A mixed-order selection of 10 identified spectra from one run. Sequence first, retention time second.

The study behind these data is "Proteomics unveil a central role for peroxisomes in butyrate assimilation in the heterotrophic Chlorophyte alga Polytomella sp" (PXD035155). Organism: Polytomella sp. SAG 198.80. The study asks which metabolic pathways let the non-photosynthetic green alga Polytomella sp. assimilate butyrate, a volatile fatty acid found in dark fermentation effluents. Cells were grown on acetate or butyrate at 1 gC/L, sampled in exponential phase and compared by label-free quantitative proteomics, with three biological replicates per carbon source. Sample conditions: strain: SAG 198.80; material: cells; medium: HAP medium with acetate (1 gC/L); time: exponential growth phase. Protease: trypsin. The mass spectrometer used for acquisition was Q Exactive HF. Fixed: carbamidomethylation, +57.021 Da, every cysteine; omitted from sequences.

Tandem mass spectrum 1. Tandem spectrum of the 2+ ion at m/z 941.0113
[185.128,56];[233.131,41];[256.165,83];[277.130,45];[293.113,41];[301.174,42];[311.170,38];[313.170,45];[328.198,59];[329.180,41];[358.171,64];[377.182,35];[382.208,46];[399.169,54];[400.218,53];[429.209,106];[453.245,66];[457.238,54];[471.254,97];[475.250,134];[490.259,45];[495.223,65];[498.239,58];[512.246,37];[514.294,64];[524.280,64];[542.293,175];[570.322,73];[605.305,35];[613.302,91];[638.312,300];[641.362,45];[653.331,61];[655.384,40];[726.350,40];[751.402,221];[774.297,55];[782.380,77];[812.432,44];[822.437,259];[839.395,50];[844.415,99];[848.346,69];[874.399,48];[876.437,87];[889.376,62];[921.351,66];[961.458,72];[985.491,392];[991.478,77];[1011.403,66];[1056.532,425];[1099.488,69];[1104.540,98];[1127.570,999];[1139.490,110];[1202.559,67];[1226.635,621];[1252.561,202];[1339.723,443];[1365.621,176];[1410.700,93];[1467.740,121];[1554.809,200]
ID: IAAASGALVAAYALYEQAK
Confidence: 0.99
Identified fragments:
185.128  b2
256.165  b3
293.113  int(YE)
328.198  y3-H2O
329.180  y3-NH3
377.182  int(AAYA)
453.245  b6-H2O
457.238  y4-H2O
471.254  b6
475.250  y4
514.294  a7
524.280  b7-H2O
542.293  b7
605.305  y11-NH3^2
638.312  y5
655.384  b8
751.402  y6
822.437  y7
985.491  y8
1056.532  y9
1127.570  y10
1226.635  y11
1339.723  y12
1554.809  y15
RT: 52.4 min

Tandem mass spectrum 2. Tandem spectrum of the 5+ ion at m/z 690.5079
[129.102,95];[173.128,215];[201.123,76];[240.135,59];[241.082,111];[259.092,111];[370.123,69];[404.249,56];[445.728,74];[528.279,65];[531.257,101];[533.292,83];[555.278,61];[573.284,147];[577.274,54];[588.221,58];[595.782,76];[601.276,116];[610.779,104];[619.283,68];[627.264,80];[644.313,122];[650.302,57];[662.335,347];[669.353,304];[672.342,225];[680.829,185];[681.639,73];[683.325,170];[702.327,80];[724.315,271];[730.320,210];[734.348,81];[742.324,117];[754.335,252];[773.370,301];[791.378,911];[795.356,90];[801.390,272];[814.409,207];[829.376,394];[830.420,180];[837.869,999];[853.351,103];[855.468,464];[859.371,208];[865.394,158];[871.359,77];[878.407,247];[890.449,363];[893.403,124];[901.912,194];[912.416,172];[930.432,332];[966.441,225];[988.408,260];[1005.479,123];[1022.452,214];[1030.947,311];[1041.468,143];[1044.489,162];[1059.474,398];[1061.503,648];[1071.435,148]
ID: TVDKEVEEEEAEEEKPEEEEGNVEEEKEK
Confidence: 0.99
Identified fragments:
129.102  y1-H2O
173.128  a2
201.123  b2
241.082  int(EE-H2O)
259.092  int(EE)
404.249  y3
445.728  y7^2
531.257  y9^2
533.292  y4
555.278  b5-H2O
573.284  b5
595.782  y10^2
644.313  y5-H2O
662.335  y5
754.335  y19^3
773.370  y6-H2O
791.378  y6
801.390  b7
837.869  y14^2
890.449  y7
893.403  y15-NH3^2
901.912  y15^2
912.416  b8-H2O
930.432  b8
966.441  y16^2
1022.452  y17-NH3^2
1030.947  y17^2
1041.468  b9-H2O
1044.489  y9-NH3
1059.474  b9
1061.503  y9
RT: 12.0 min

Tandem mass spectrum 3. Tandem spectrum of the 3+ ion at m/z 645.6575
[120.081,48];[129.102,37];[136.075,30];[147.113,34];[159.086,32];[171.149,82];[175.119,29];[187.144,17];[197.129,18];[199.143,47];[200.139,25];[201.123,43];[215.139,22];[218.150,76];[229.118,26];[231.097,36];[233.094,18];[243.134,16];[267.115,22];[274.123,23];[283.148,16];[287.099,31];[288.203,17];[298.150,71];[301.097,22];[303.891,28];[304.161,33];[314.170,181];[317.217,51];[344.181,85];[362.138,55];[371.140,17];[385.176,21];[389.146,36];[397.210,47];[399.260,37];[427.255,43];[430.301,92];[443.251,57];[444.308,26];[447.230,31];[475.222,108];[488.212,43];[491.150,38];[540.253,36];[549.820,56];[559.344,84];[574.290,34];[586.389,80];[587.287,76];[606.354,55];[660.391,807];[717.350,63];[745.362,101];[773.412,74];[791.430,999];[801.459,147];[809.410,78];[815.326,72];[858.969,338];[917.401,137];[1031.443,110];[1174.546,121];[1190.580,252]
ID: VVDLCSAGDNLMTELVAK
Confidence: 0.99
Identified fragments:
129.102  y1-H2O
147.113  y1
171.149  a2
199.143  b2
200.139  y2-H2O
201.123  y2-NH3
215.139  int(EL-CO)
218.150  y2
229.118  int(DL)
231.097  int(TE)
233.094  int(MT)
243.134  int(EL)
274.123  int(LC)
287.099  int(GDN)
314.170  b3
317.217  y3
344.181  int(TEL)
362.138  int(MTE)
389.146  int(DLC)
399.260  a4
427.255  b4
430.301  y4
443.251  int(TELV)
475.222  int(LMTE)
559.344  y5
587.287  b5
660.391  y6
791.430  y7
917.401  b9
1031.443  b10
RT: 51.7 min

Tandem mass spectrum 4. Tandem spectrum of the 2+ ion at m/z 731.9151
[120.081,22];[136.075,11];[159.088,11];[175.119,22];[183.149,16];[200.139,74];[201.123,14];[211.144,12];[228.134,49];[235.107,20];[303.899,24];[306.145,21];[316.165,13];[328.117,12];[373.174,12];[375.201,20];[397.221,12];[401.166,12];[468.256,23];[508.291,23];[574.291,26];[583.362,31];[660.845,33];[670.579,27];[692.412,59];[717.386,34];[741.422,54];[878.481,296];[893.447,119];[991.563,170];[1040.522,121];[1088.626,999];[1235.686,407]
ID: NIFPIWALGLYR
Confidence: 0.99
Identified fragments:
120.081  imm F
136.075  imm Y
175.119  y1
183.149  int(PI-CO)
200.139  a2
211.144  int(PI)
228.134  b2
375.201  b3
397.221  int(PIW)
468.256  int(PIWA)
508.291  y4
692.412  y6
878.481  y7
991.563  y8
1088.626  y9
1235.686  y10
RT: 63.5 min

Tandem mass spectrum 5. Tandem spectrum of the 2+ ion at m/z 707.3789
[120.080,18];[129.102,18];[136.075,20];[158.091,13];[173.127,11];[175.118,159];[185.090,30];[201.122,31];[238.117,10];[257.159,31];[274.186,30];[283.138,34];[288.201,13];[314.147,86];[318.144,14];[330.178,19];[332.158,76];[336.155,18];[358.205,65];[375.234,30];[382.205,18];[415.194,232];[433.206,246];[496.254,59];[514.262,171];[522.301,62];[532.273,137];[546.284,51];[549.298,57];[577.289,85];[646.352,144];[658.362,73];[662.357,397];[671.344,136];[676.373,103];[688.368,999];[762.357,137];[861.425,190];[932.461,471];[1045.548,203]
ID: LGPTLAVTDEELR
Confidence: 0.99
Identified fragments:
158.091  y1-NH3
175.118  y1
288.201  y2
546.284  y4
762.357  y6
861.425  y7
932.461  y8
1045.548  y9
RT: 30.7 min

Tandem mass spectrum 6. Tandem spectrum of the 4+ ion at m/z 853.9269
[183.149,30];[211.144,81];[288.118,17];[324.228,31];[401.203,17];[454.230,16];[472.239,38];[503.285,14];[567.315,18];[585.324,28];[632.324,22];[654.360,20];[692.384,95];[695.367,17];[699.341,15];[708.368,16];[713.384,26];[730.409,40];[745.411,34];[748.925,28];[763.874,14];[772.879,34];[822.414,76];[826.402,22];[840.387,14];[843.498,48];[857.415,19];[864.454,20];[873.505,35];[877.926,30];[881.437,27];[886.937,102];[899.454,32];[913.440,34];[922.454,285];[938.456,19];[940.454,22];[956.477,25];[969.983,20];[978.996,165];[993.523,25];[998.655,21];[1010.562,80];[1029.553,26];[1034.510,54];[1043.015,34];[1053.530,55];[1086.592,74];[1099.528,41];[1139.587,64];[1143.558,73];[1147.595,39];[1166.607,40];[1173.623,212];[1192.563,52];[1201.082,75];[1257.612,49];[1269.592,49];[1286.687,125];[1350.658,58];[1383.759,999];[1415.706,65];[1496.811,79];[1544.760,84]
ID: ALTDAIQWLDSNQLAEVEEFEHKLEEVQK
Confidence: 0.99
Identified fragments:
288.118  int(TDA)
401.203  b4
454.230  b5-H2O
472.239  b5
503.285  y4
567.315  b6-H2O
585.324  b6
632.324  y5
695.367  b7-H2O
708.368  y11^2
713.384  b7
745.411  y6
763.874  y12-H2O^2
772.879  y12^2
822.414  y13^2
873.505  y7
877.926  y14-H2O^2
881.437  b8-H2O
886.937  y14^2
899.454  b8
913.440  y15-H2O^2
922.454  y15^2
969.983  y16-H2O^2
978.996  y16^2
993.523  y8-NH3
1010.562  y8
1034.510  y17-NH3^2
1043.015  y17^2
1139.587  y9
1143.558  y19^2
1192.563  y20-NH3^2
1201.082  y20^2
1257.612  y21^2
1286.687  y10
1350.658  y22^2
1415.706  y11
1544.760  y12
RT: 63.0 min

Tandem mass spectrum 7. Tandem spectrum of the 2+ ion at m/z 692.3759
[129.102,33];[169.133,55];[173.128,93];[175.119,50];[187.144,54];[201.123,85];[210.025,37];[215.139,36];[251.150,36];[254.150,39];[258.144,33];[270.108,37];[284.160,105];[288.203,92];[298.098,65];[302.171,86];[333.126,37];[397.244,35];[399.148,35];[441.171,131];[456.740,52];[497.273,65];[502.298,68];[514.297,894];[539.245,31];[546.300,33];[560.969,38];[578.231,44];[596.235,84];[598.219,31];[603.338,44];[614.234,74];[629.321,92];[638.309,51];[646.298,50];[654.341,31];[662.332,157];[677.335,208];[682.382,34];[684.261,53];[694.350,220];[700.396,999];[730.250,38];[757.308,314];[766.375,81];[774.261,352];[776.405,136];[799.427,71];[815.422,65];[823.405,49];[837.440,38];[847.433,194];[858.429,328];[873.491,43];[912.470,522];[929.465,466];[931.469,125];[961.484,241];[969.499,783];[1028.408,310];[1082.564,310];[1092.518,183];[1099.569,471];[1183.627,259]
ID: TVTLGPDPTGAVQK
Confidence: 0.99
Identified fragments:
129.102  y1-H2O
173.128  a2
201.123  b2
258.144  y2-NH3
270.108  int(GPD)
284.160  b3-H2O
302.171  b3
397.244  b4-H2O
456.740  y9^2
502.298  y5
539.245  int(PDPTGA)
603.338  y6
682.382  y7-H2O
700.396  y7
815.422  y8
912.470  y9
969.499  y10
1082.564  y11
1183.627  y12
RT: 17.5 min

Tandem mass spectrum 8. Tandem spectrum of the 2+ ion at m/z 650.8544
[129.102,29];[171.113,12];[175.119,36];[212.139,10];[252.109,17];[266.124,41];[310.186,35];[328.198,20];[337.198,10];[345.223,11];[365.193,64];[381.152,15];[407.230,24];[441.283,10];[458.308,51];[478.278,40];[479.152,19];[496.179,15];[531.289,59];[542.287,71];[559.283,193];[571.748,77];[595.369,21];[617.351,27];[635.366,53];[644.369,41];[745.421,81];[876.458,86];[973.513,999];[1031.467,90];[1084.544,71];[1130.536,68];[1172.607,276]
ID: KAQPMTLGEAVR
Confidence: 0.99
Identified fragments:
171.113  int(LG)
175.119  y1
310.186  b3-H2O
328.198  b3
345.223  y3
531.289  y5
542.287  y10-H2O^2
644.369  y6
745.421  y7
876.458  y8
973.513  y9
1084.544  y10-NH3
1172.607  y11
RT: 13.9 min

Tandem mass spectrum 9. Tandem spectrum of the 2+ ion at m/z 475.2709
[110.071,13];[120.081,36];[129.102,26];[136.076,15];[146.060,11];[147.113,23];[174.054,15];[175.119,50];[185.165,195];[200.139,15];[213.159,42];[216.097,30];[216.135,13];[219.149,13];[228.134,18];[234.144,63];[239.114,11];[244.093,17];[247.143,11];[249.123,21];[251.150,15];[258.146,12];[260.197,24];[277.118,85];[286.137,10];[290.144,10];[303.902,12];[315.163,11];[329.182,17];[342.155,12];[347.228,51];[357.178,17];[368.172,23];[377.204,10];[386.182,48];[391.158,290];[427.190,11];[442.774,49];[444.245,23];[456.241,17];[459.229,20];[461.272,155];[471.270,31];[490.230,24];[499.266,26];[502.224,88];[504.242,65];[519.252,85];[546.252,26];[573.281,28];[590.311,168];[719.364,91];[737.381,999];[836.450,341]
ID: IVFENLSK
Confidence: 0.99
Identified fragments:
120.081  imm F
129.102  y1-H2O
147.113  y1
185.165  a2
200.139  int(NL-CO)
213.159  b2
216.097  int(EN-CO)
216.135  y2-H2O
219.149  int(VF-CO)
228.134  int(NL)
234.144  y2
244.093  int(EN)
247.143  int(VF)
249.123  int(FE-CO)
277.118  int(FE)
315.163  int(NLS)
347.228  y3
357.178  int(ENL)
391.158  int(FEN)
444.245  y4-NH3
461.272  y4
490.230  int(VFEN)
504.242  int(FENL)
573.281  y5-NH3
590.311  y5
719.364  y6-H2O
737.381  y6
836.450  y7
RT: 22.4 min

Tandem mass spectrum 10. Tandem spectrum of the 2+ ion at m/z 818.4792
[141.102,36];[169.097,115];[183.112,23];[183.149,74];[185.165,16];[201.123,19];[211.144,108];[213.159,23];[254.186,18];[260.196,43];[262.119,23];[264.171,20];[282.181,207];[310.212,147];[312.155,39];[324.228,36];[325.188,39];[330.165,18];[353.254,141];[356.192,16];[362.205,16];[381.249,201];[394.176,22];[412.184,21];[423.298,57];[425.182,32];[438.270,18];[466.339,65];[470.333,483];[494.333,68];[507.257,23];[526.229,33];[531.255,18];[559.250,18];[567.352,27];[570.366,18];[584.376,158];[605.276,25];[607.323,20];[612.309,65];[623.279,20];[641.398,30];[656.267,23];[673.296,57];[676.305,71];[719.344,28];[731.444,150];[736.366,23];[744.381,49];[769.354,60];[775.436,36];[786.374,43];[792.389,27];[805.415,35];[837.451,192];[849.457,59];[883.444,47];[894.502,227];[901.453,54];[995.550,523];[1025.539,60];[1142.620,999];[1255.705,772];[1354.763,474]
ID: APIVLFTYFNPILK
Confidence: 0.99
Identified fragments:
141.102  a2
169.097  b2
183.149  int(PI-CO)
185.165  int(IV-CO)
211.144  int(PI)
213.159  int(IV)
254.186  a3
260.196  y2
262.119  int(FN)
264.171  b3-H2O
282.181  b3
310.212  int(PIV)
324.228  int(PIL)
325.188  int(NPI)
353.254  a4
362.205  int(LFT)
381.249  b4
394.176  int(FTY-H2O)
412.184  int(FTY)
423.298  int(PIVL)
425.182  int(YFN)
438.270  int(NPIL)
466.339  a5
470.333  y4
494.333  b5
526.229  int(TYFN)
559.250  int(FTYF)
567.352  y5-NH3
570.366  int(PIVLF)
584.376  y5
641.398  b6
731.444  y6
894.502  y7
995.550  y8
1142.620  y9
1255.705  y10
1354.763  y11
RT: 63.7 min